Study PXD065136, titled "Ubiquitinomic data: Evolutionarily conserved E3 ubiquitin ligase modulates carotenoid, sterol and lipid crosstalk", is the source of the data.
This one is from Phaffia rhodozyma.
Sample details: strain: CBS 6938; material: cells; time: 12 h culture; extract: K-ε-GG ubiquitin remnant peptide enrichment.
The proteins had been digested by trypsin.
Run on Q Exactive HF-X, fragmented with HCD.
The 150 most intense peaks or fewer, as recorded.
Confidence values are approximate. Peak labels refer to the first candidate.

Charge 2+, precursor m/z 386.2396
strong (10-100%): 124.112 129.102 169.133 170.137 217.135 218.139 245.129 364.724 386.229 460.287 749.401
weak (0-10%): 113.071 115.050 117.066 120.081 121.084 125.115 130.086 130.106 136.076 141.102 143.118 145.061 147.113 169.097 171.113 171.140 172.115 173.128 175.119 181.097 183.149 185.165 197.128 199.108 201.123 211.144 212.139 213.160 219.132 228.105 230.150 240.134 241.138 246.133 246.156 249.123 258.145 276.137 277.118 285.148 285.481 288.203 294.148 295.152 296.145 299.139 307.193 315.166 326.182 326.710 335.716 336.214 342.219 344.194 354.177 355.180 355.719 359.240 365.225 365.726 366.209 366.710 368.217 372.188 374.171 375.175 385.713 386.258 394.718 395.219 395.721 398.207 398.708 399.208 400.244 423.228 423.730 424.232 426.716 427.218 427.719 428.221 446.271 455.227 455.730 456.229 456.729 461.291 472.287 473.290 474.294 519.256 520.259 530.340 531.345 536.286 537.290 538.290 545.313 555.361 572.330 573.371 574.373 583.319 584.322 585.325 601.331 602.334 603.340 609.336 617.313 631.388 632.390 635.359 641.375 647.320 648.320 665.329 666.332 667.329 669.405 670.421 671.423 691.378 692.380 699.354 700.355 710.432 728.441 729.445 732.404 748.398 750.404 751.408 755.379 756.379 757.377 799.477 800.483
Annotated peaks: 175.12 = y1, 246.16 = y2, 359.24 = y3, 460.29 = y4, 573.37 = y5, 670.42 = y6, 335.72 = y6^2, 199.11 = b2, 555.36 = y5-H2O, 326.71 = y6-H2O^2, 181.10 = b2-H2O, 171.11 = a2, 172.12 = a2 iso1, 336.21 = y6^2 iso1, 461.29 = y4 iso1, 574.37 = y5 iso1, 671.42 = y6 iso1
Proposed peptide: TPLTLAR [90%]
Error: -0.5 ppm; Explained intensity: 9%; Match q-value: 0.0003; Protein: Mitochondrial/chloroplast ribosomal protein L17 (A0A0F7STC5); Protein's organism: Phaffia rhodozyma; Observed mass: 770.465 Da; Residues whose order the peaks leave open: none